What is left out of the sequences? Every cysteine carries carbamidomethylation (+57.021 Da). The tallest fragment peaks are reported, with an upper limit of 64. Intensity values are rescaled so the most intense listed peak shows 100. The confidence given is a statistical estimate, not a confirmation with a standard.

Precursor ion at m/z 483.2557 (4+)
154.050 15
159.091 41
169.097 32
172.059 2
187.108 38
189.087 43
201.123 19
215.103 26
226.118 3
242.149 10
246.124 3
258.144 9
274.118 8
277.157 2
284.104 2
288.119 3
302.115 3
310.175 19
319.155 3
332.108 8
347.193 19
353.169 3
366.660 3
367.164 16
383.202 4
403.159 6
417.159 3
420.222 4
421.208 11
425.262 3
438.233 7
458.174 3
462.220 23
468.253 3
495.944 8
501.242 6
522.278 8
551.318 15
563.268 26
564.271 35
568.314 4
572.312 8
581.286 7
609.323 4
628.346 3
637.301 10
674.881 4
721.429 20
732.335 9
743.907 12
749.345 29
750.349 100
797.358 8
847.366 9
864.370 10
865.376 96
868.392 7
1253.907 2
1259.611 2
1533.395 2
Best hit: SEDLHRVEDKGLLQYK
Confidence in the match: 99%
Formula: C84H136N24O28; Precursor error: -1.0 ppm; Explained intensity: 17%; Backbone bonds with an ion: 8 of 15; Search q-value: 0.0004; Observed mass: 1928.994 Da
Fragment ions:
310.175: y2
438.233: y3
551.318: y4
721.429: y6
425.262: y7^2+
674.881: y11^2+
495.944: y12^3+
332.108: b3
420.222: y3-H2O
421.208: y3-NH3
189.087: a2

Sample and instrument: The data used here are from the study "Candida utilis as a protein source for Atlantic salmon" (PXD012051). Biological source: Salmo salar. Sample details: material: blood plasma. Digestion of the proteins employed trypsin. MS used: Q Exactive.